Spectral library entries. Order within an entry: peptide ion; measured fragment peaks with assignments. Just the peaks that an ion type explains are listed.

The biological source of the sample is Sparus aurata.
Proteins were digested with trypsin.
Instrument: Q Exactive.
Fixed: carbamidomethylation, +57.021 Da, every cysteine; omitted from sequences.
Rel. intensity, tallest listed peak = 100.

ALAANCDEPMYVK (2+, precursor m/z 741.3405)
(143.08,19) AA internal
(147.11,35) y(1)
(157.13,98) a(2)
(185.13,100) b(2)
(246.18,22) y(2)
(256.17,68) b(3)
(392.16,30) PMY internal
(637.34,77) y(5)
(881.41,25) y(7)
(1041.43,27) y(8)
Match probability: 0.99